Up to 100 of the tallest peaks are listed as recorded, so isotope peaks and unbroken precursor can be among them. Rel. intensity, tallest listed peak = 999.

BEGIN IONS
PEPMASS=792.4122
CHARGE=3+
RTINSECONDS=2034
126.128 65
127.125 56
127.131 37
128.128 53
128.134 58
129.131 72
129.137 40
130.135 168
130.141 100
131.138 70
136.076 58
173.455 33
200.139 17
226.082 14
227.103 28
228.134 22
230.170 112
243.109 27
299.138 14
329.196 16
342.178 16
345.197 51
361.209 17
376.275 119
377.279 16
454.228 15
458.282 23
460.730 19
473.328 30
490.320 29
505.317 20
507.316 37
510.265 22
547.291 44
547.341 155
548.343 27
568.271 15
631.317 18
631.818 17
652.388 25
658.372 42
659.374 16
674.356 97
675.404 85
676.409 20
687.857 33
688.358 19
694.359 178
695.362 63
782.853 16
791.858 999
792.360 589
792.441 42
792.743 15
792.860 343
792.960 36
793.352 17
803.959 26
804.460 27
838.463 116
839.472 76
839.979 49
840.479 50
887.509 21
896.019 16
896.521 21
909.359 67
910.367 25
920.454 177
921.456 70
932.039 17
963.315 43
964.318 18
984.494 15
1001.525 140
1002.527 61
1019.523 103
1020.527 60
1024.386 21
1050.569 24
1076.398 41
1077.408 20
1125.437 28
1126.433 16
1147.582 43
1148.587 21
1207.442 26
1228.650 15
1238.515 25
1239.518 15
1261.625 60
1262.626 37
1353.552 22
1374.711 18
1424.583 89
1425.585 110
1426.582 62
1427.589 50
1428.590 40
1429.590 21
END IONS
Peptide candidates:
* (tmt)-MWFPEVQNIYYQGNK(tmt) (99%)
Modifications: a TMT 6/10/11-plex tag on the N-terminus and a TMT 6/10/11-plex tag on K15
Calculated mass: 2374.2186 Da
Matched intensity: 45%
Backbone bonds with an ion: 13 of 14
From protein: Dynein axonemal heavy chain 7 (DNAH7, Q8WXX0)
Position in protein: 330-344
Neutral mass: 2374.215 Da
Residues the ladder does not order: P4-E5
Peaks accounted for:
694.359	b3
920.454	b5
130.135	reporter
547.341	y3
1001.525	y6
376.275	y1
838.463	y5
230.170	whole tag
1019.523	b6
130.141	reporter
675.404	y4
839.472	y5 iso1
129.131	reporter
921.456	b5 iso1
131.138	reporter
126.128	reporter
695.362	b3 iso1
1002.527	y6 iso1
1261.625	b8
1020.527	b6 iso1
128.134	reporter
136.076	imm Y
127.125	reporter
128.128	reporter
840.479	y5 iso2
547.291	b2
1147.582	b7
658.372	y4-NH3
129.137	reporter
1262.626	b8 iso1
127.131	reporter
490.320	y2
227.103	internal-PE
243.109	internal-QN
548.343	y3 iso1
228.134	internal-VQ
1148.587	b7 iso1
676.409	y4 iso1
1374.711	b9
361.209	b1
200.139	internal-VQ-CO
342.178	internal-VQN
659.374	y4-NH3 iso1
377.279	y1 iso1
568.271	internal-PEVQN
454.228	internal-PEVQ
1228.650	y8
984.494	y6-NH3

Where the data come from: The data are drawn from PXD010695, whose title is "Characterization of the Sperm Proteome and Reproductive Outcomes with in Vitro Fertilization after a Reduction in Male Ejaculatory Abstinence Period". The analysed material came from Homo sapiens. Conditions of this sample: material: sperm from semen; clinical group: normal. Protease used: trypsin. Instrument: Orbitrap Fusion, HCD.